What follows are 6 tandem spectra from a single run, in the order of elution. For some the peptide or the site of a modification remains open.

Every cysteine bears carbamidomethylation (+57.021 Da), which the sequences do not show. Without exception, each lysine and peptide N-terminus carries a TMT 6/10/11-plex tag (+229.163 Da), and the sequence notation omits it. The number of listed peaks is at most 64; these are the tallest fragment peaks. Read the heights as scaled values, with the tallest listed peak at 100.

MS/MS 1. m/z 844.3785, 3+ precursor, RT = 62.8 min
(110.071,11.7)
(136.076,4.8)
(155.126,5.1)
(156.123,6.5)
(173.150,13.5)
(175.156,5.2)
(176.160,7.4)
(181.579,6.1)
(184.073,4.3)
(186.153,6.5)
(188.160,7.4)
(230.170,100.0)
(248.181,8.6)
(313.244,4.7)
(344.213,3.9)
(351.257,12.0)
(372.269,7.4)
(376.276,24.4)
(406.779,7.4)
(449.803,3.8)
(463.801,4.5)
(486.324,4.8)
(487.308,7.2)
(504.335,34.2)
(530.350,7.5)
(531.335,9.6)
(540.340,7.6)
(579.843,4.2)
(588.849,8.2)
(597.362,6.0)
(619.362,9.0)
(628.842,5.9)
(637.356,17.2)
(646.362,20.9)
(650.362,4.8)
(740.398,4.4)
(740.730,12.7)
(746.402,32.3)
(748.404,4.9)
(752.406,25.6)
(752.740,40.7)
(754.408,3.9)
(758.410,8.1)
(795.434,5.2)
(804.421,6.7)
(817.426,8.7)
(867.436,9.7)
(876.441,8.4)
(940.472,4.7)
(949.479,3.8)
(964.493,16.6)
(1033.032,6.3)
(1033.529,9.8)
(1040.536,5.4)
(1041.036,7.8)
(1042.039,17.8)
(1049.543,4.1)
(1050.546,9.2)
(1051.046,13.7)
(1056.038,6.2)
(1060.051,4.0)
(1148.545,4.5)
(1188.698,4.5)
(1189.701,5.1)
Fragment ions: y1 at 376.276, y2 at 504.335, y3 at 619.362, y4 at 748.404, b2^2+ at 372.269, y2-H2O at 486.324, y2-NH3 at 487.308, y5-H3PO4 at 817.426, y6-H3PO4 at 964.493, b3-H3PO4^2+ at 406.779, b4-H3PO4^2+ at 463.801, Y immonium at 136.076, cleaved tag at 230.170
Candidate sequences: {"KRS[Phospho]NYS[Phospho]DFS[Phospho]EDQK": "tentative, 60%", "KRS[Phospho]NY[Phospho]SDFS[Phospho]EDQK": "speculative, 35%"}
Protein match: Uncharacterized protein (PF3D7_0825000, C0H4X7)

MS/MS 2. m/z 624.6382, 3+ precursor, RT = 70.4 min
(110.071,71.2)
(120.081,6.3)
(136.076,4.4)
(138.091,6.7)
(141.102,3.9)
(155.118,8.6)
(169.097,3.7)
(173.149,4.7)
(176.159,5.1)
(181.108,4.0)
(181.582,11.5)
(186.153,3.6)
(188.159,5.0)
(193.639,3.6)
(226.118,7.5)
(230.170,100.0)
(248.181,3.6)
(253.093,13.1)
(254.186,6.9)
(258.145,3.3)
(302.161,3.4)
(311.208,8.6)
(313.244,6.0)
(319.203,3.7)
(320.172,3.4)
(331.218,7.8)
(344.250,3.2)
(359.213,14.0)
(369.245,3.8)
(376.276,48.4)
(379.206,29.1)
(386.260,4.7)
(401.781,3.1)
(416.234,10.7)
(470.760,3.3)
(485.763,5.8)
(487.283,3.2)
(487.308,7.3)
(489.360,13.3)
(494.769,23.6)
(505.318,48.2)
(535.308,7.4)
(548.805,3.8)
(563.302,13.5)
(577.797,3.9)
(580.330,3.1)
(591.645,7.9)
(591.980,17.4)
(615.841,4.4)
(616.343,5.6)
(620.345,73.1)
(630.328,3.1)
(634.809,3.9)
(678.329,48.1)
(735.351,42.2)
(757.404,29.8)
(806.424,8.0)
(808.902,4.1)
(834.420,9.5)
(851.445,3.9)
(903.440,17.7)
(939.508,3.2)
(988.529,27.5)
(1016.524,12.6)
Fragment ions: y1 at 376.276, y2 at 505.318, y3 at 620.345, y4 at 757.404, y4^2+ at 379.206, b1 at 359.213, b2 at 416.234, b3 at 563.302, b4 at 678.329, b5 at 735.351, b6 at 834.420, y2-H2O at 487.308, y3-NH3^2+ at 302.161, y6-H3PO4 at 939.508, b7-H3PO4 at 903.440, b8-H3PO4 at 1016.524, b10-H3PO4^2+ at 634.809, a1 at 331.218, a3 at 535.308, a6 at 806.424, precursor-H3PO4^3+ at 591.645, int. HD at 253.093, H immonium at 110.071, F immonium at 120.081, cleaved tag at 230.170, precursor-H3PO4^3+ M+1 at 591.980
Candidate sequences: {"EGFDGVS[Phospho]IHDEK picked at isotope +1": "firm, 99%"}
Modifications: phosphorylation on S7; Intensity explained: 74%; Cleavages seen: 10 of 11; Protein match: Chloroquine resistance marker protein (PF3D7_1343800, C0H5G6); Stretches of unproven order: S7-I8

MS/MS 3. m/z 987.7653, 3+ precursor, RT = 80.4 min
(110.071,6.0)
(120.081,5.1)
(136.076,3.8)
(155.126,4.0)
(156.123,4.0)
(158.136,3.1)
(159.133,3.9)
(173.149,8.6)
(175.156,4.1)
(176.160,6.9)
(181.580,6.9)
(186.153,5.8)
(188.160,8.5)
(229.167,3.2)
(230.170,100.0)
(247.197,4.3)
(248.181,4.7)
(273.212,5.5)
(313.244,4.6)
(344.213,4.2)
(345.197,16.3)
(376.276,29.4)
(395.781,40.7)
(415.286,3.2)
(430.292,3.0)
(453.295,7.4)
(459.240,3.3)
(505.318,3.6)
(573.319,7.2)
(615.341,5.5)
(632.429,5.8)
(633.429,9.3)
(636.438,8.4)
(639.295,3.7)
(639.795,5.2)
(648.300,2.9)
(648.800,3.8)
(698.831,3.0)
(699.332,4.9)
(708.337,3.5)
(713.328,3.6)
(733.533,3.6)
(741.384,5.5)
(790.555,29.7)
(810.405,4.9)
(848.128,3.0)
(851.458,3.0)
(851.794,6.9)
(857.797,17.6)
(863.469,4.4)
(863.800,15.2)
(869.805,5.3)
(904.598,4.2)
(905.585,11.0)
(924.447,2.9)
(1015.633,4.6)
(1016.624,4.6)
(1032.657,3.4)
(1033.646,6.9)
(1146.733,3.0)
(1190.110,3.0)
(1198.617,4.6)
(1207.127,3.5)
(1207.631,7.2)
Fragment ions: y1 at 376.276, y2 at 733.533, y3 at 790.555, y3^2+ at 395.781, y4 at 904.598, y5 at 1032.657, b1 at 345.197, b2 at 459.240, b3 at 615.341, y5-NH3 at 1015.633, b5-H3PO4 at 741.384, F immonium at 120.081, cleaved tag at 230.170
Candidate sequences: {"DNRGS[Phospho]S[Phospho]NS[Phospho]TS[Phospho]NFIQNGKK": "speculative, 30%", "DNRGS[Phospho]S[Phospho]NST[Phospho]S[Phospho]NFIQNGKK": "speculative, 20%", "DNRGS[Phospho]S[Phospho]NS[Phospho]T[Phospho]SNFIQNGKK": "speculative, 20%", "DNRGS[Phospho]SNS[Phospho]T[Phospho]S[Phospho]NFIQNGKK": "speculative, 15%"}
Protein match: Ubiquitin-like protein, putative (PF3D7_0922100, Q8I2T2)

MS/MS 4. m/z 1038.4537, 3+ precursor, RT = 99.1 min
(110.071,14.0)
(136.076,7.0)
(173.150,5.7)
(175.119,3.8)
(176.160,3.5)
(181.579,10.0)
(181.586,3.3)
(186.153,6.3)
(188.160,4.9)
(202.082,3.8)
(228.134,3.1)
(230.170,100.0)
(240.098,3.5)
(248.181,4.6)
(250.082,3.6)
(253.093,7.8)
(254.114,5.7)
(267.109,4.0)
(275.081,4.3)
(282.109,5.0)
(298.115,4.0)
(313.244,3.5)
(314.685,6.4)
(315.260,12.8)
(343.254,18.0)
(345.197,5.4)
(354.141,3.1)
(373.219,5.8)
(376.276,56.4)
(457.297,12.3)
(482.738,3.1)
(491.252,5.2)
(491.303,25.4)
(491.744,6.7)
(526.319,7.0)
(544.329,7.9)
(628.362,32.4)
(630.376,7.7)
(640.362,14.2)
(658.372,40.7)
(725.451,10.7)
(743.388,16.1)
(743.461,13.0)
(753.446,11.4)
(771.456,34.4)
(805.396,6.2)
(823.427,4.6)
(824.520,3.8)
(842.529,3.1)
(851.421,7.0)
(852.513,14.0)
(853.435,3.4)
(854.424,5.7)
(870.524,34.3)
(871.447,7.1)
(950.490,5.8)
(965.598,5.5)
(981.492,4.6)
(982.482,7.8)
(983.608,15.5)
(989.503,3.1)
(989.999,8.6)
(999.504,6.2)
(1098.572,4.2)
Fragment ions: y1 at 376.276, y2 at 491.303, y3 at 628.362, y3^2+ at 314.685, y4 at 743.388, y5 at 871.447, y6 at 999.504, y7 at 1098.572, b1 at 343.254, b2 at 457.297, b3 at 544.329, b4 at 658.372, b5 at 771.456, b6 at 870.524, b7 at 983.608, y5-H2O at 853.435, y5-NH3 at 854.424, y6-H2O at 981.492, y6-NH3 at 982.482, y6-H2O^2+ at 491.252, y6-NH3^2+ at 491.744, b3-H2O at 526.319, b4-H2O at 640.362, b5-H2O at 753.446, b6-H2O at 852.513, b7-H2O at 965.598, a1 at 315.260, a4 at 630.376, a5 at 743.461, a6 at 842.529, int. NS at 202.082, int. NI at 228.134, int. DH at 253.093, int. CN at 275.081, H immonium at 110.071, cleaved tag at 230.170
Candidate sequences: {"INSNIVICNS[Phospho]NT[Phospho]S[Phospho]EVQQDHDK": "fair, 65%", "INS[Phospho]NIVICNS[Phospho]NTS[Phospho]EVQQDHDK": "speculative, 10%", "INS[Phospho]NIVICNS[Phospho]NT[Phospho]SEVQQDHDK": "speculative, 10%", "INS[Phospho]NIVICNSNT[Phospho]S[Phospho]EVQQDHDK": "speculative, 5%"}
Protein match: Protein phosphatase PPM11, putative (PF3D7_1208900, Q8I5V9)

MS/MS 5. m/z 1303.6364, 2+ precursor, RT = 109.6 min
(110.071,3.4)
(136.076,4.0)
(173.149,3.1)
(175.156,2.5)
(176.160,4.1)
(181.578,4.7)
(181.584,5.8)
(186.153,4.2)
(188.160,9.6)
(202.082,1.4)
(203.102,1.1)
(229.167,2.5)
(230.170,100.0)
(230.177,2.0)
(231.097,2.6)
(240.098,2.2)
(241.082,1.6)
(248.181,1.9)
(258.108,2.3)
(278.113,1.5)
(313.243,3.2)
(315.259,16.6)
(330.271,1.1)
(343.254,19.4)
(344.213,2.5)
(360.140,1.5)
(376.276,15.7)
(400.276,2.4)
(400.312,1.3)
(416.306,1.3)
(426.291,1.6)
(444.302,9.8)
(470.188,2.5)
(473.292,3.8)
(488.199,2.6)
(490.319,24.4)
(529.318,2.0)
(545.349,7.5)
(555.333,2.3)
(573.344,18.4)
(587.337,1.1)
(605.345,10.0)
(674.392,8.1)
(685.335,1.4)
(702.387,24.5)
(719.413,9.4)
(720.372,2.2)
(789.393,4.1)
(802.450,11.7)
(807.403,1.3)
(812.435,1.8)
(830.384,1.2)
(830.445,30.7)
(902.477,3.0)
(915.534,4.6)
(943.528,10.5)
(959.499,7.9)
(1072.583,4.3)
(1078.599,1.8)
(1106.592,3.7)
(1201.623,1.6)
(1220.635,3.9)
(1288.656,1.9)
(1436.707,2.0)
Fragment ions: y1 at 376.276, y2 at 490.319, y3 at 605.345, y4 at 720.372, b1 at 343.254, b2 at 444.302, b3 at 573.344, b4 at 702.387, b5 at 830.445, b6 at 943.528, b7 at 1106.592, b8 at 1220.635, b10 at 1436.707, y2-NH3 at 473.292, y3-H2O at 587.337, y5-H3PO4 at 789.393, y6-H3PO4 at 902.477, y7-H3PO4 at 959.499, y8-H3PO4 at 1072.583, y9-H3PO4 at 1201.623, y10-H3PO4 at 1288.656, b2-H2O at 426.291, b3-H2O at 555.333, b5-H2O at 812.435, a1 at 315.259, a2 at 416.306, a3 at 545.349, a4 at 674.392, a5 at 802.450, a6 at 915.534, a7 at 1078.599, int. NS at 202.082, int. TE-CO at 203.102, int. TE at 231.097, int. EQ-H2O at 240.098, int. EQ at 258.108, int. YN at 278.113, int. TEE at 360.140, int. TEEQ at 488.199, Y immonium at 136.076, cleaved tag at 230.170
Candidate sequences: {"ITEEQIYNSELGIS[Phospho]DDNK": "firm, 99%"}
Modifications: phosphorylation on S14; Intensity explained: 84%; Cleavages seen: 13 of 17; Protein match: ethanolamine-phosphate cytidylyltransferase (PF3D7_1347700, Q8IDM2); Stretches of unproven order: S9-E10, L11-S14

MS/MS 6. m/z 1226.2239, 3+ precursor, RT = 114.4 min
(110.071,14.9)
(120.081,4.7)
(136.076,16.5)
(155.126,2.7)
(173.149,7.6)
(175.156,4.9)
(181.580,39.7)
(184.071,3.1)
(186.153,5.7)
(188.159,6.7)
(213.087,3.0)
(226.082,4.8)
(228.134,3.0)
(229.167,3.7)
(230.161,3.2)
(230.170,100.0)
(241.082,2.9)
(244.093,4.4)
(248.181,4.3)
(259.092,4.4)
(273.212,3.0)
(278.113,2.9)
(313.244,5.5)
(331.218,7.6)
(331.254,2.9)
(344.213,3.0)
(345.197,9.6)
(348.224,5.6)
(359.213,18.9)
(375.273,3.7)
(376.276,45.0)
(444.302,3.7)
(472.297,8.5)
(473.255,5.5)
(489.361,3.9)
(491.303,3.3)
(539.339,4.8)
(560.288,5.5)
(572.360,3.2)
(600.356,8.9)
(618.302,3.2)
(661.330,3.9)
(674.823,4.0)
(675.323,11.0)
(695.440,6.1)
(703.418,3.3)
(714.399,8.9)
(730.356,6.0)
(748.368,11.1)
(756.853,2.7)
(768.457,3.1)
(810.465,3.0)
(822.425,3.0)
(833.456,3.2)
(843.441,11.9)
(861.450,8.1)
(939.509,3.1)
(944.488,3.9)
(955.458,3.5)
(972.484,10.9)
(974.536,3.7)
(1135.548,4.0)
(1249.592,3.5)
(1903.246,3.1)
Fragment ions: y1 at 376.276, y2 at 539.339, y3 at 695.440, y3^2+ at 348.224, y4 at 810.465, y5 at 939.509, b1 at 359.213, b2 at 472.297, b3 at 600.356, b4 at 714.399, b5 at 843.441, b6 at 972.484, b7 at 1135.548, b8 at 1249.592, b6-NH3 at 955.458, a1 at 331.218, a2 at 444.302, a3 at 572.360, a6 at 944.488, F immonium at 120.081, Y immonium at 136.076, cleaved tag at 230.170
Candidate sequences: {"ELQNEEYNLDVS[Phospho]NLNNM[Oxidation]FEDEDRYK picked at isotope +1": "good, 95%"}
Modifications: phosphorylation on S12 and oxidation on M17; Intensity explained: 55%; Cleavages seen: 13 of 24; Protein match: Uncharacterized protein (PF3D7_0212400, O96204); Stretches of unproven order: L9-D20

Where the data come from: Sampled organism(s): Plasmodium falciparum 3D7. Experimental condition: strain: 3D7 DiCre PP7-HA:loxP; material: schizonts (saponin-lysed parasite pellet); medium: RPMI 1640 with Albumax II in human erythrocytes; extract: SMOAC phosphopeptide enrichment, basic reversed-phase fractionation; tmt channels: vehicle (DMSO) vs rapamycin-induced PP7 disruption, 5 each; fraction: fraction 4. The proteins were cleaved with trypsin. Instrument: Orbitrap Eclipse, HCD.